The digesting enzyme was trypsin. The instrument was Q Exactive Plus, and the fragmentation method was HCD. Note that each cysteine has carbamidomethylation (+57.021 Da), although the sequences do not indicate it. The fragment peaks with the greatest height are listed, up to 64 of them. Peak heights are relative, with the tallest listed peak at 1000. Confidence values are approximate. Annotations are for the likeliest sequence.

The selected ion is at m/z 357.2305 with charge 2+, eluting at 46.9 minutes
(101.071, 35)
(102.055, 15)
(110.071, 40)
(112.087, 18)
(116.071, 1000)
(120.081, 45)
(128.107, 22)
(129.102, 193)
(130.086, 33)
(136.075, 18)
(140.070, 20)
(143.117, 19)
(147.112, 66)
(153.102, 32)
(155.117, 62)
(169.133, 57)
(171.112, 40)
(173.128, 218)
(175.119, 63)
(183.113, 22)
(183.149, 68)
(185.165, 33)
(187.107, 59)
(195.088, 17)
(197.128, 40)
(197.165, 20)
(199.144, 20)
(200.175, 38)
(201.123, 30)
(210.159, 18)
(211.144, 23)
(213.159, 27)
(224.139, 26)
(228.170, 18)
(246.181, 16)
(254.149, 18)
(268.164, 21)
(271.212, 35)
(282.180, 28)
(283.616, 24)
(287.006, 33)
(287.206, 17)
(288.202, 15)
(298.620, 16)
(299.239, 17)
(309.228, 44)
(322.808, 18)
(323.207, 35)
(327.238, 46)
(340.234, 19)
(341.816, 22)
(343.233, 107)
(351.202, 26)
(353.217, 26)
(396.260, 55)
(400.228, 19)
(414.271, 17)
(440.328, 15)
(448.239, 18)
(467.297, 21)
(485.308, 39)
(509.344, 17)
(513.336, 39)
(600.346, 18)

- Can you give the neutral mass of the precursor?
  712.446 Da, found by subtracting 1.00728 from the m/z and multiplying the difference by 2.

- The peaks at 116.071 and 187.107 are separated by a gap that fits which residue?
  That is a gap of 71.036, so it matches alanine (A) (residue mass 71.037).

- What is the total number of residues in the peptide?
  Length: 7 residues.

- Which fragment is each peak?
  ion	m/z
y1+	116.07
y2+	187.11
a2+	200.18
b2-H2O+	210.16
b2-NH3+	211.14
b2+	228.17
a3+	299.24
b3-H2O+	309.23
b3+	327.24
b4+	440.33
b5-H2O+	509.34

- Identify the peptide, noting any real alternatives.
  KVVISAP
ID confidence: almost certain, 98%
Not ruled out: none